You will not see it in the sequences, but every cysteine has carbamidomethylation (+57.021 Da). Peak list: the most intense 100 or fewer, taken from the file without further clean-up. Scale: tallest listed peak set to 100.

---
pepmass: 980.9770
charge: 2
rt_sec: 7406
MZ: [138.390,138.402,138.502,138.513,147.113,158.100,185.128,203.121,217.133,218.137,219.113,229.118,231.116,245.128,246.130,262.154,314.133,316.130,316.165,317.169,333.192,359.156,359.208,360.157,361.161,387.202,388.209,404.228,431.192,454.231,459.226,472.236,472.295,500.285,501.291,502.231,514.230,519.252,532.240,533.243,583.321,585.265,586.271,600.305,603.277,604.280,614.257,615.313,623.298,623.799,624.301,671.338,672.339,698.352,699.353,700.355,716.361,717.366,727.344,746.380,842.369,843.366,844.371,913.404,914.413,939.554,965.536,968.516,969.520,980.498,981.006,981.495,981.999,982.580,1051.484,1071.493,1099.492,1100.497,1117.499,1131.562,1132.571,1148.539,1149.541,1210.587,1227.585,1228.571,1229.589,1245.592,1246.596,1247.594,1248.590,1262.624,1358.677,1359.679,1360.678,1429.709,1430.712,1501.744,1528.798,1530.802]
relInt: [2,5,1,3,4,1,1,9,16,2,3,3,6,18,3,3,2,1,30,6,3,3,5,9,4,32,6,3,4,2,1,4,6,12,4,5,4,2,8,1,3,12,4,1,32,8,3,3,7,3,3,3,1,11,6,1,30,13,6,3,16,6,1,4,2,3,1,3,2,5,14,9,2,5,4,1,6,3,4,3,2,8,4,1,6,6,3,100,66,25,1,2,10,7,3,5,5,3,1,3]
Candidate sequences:
1) TDPFAALPPSSMNLDAWK [99%]
Molecular formula: C89H133N21O27S; Precursor error: -0.3 ppm; Matched intensity: 77%; Backbone bonds with an ion: 11 of 17; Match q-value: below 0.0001; Protein: Elongation factor 1-gamma (NEMVEDRAFT_v1g178546, A7RIW1); Protein positions: 263-280; Precursor neutral mass: 1959.939 Da; Residues whose order the peaks leave open: T1-P3, F4-A5, S10-M12, N13-L14
Annotated peaks:
y1	147.113
internal-AL	185.128
internal-PF-CO	217.133
internal-PF-CO iso1	218.137
internal-FA	219.113
internal-LD	229.118
internal-PF	245.128
internal-PF iso1	246.130
b3	314.133
y2-NH3	316.165
y2-NH3 iso1	317.169
y2	333.192
internal-DPF	360.157
internal-DPF iso1	361.161
y3-NH3	387.202
y3-NH3 iso1	388.209
y3	404.228
internal-DPFA	431.192
internal-PFAAL	500.285
internal-PFAAL iso1	501.291
y4-NH3	502.231
b5-H2O	514.230
y4	519.252
b5	532.240
b5 iso1	533.243
b6-H2O	585.265
b6-H2O iso1	586.271
b6	603.277
b6 iso1	604.280
internal-PPSSMN	614.257
y5-NH3	615.313
y11²⁺	623.298
y11²⁺ iso1	623.799
y11²⁺ iso2	624.301
b7-H2O	698.352
b7-H2O iso1	699.353
b7-H2O iso2	700.355
b7	716.361
b7 iso1	717.366
y6	746.380
y9	1051.484
y10	1148.539
y10 iso1	1149.541
y11-H2O	1227.585
y11-NH3	1228.571
y11	1245.592
y11 iso1	1246.596
y11 iso2	1247.594
y11 iso3	1248.590
y12	1358.677
y12 iso1	1359.679
y12 iso2	1360.678
y13	1429.709
y13 iso1	1430.712

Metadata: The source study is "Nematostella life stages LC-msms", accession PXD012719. The specimen is from Nematostella vectensis. Peptides were generated by digestion with trypsin. Instrument: Q Exactive (fragmentation by HCD).